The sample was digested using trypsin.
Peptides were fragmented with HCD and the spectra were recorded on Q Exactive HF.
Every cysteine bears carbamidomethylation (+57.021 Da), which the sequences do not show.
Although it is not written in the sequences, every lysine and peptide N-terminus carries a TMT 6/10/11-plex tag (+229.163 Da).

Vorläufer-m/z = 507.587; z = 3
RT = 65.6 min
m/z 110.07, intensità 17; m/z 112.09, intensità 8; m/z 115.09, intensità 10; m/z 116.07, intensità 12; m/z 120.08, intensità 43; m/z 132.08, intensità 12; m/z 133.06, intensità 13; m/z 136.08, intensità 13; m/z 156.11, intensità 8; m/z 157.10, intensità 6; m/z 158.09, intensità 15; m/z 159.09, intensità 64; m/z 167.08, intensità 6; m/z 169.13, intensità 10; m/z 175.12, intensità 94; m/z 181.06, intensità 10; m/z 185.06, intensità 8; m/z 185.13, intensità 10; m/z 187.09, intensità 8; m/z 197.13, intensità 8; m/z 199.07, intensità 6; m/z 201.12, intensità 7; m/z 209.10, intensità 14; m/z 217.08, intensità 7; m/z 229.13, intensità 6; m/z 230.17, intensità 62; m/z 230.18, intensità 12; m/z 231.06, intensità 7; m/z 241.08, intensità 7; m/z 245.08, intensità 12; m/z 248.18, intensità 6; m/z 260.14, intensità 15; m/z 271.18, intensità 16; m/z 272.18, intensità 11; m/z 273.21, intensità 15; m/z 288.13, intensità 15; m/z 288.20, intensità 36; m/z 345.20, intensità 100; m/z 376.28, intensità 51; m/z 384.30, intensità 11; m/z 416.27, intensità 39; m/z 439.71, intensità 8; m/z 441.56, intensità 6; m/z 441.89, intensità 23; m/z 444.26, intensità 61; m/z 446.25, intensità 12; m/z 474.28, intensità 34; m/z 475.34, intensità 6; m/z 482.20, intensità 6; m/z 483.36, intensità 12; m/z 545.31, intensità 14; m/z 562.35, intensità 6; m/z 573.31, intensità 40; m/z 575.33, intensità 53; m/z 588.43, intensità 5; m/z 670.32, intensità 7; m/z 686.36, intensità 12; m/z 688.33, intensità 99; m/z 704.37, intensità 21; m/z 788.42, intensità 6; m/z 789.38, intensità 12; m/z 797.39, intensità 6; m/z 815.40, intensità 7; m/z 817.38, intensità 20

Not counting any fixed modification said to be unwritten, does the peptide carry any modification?
No modifications to list.

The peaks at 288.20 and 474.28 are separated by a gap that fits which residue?
Delta = 186.08; match: tryptophan (W) (residue mass 186.08).

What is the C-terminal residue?
Arginine, symbol R.

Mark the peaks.
112.09 immonium R-NH3
158.09 y1-NH3+
159.09 immonium W
175.12 y1+
217.08 internal ED-CO
229.13 y3-NH3++
230.17 cleaved tag
245.08 internal ED
260.14 internal TW-CO
271.18 y2-NH3+
288.13 internal TW
288.20 y2+
345.20 b1+
416.27 a2+
444.26 b2+
474.28 y3+
545.31 a3+
573.31 b3+
575.33 y4+
670.32 b4-H2O+
686.36 y5-H2O+
688.33 b4+
704.37 y5+
789.38 a5+
815.40 y6-H2O+
817.38 b5+

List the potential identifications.
DVEDEETWIR
Conf.: 99%
Close rivals: n/a